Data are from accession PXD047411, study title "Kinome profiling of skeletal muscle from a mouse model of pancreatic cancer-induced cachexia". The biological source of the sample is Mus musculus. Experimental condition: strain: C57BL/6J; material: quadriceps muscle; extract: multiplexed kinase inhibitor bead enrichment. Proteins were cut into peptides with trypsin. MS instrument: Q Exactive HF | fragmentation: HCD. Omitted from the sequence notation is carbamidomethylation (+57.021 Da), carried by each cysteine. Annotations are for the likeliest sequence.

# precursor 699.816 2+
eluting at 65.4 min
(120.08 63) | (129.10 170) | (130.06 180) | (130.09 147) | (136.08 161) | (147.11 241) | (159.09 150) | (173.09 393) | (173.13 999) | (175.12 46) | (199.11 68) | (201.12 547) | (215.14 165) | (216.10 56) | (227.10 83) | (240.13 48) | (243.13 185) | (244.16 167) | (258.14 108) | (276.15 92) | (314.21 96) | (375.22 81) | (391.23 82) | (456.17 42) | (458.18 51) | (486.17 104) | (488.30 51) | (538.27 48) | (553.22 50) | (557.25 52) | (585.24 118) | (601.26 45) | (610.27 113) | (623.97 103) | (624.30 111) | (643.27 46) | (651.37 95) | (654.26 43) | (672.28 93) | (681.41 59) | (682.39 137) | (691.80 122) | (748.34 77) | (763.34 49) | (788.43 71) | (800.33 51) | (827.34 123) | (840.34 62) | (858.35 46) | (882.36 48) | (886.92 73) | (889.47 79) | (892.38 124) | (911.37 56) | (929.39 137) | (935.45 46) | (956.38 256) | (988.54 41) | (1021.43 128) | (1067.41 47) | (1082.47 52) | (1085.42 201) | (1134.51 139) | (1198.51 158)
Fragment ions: 120.08 is imm. F | 129.10 is y1-H2O | 130.09 is y1-NH3 | 147.11 is y1 | 173.13 is a2 | 201.12 is b2 | 215.14 is LE-CO internal | 243.13 is LE internal | 244.16 is y2 | 314.21 is b3 | 391.23 is y3 | 538.27 is y4 | 763.34 is y6-CH4SO | 827.34 is y6 | 892.38 is y7-CH4SO | 956.38 is y7 | 1021.43 is y8-CH4SO | 1067.41 is y8-H2O | 1085.42 is y8 | 1134.51 is y9-CH4SO | 1198.51 is y9
Sequence: SILEEECM[Oxidation]FPK
Chance of being right: 99%
Molecular formula: C60H95N13O21S2
Calculated monoisotopic mass: 1397.6207 Da
Matched intensity: 53%
Cleavages seen: 8 of 10
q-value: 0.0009
Observed mass: 1397.617 Da
Order not fixed by the main ion series: S1-I2, E6-C7